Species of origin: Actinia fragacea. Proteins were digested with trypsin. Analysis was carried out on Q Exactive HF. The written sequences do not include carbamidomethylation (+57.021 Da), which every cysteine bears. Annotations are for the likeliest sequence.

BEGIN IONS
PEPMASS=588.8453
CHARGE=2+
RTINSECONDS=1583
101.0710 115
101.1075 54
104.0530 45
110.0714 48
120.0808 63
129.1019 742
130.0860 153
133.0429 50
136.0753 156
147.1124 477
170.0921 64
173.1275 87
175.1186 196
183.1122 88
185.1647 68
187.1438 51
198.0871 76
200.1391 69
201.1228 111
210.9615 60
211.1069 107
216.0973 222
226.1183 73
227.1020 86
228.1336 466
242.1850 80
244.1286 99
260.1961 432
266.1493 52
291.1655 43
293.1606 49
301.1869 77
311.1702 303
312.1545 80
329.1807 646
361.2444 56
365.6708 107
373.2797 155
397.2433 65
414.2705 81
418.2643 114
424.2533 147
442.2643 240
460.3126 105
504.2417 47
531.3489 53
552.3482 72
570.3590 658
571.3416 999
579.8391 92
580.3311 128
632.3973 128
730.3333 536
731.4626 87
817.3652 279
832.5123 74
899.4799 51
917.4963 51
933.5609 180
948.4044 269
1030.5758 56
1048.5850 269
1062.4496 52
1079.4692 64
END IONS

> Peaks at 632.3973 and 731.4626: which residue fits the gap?
The spacing of 99.0653 matches valine (V), whose residue mass is 99.0684.

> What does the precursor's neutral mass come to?
Mass (neutral) 1175.676 Da, computed as (m/z − 1.00728) × 2.

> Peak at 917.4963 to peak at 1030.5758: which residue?
A residue mass of 113.0841, that of leucine or isoleucine (L/I), matches the observed gap of 113.0795.

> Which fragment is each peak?
mz,ion
101.1075,a1
129.1019,y1-H2O
130.0860,y1-NH3
147.1124,y1
226.1183,b2-H2O
227.1020,b2-NH3
242.1850,y2-H2O
244.1286,b2
260.1961,y2
361.2444,y3
418.2643,y4
531.3489,y5
579.8391,precursor-H2O^2+
580.3311,precursor-NH3^2+
632.3973,y6
731.4626,y7
832.5123,y8
899.4799,b9-H2O
917.4963,b9
933.5609,y9
1030.5758,b10
1048.5850,y10

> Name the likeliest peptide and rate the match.
KDTTVTIGTLK (99%)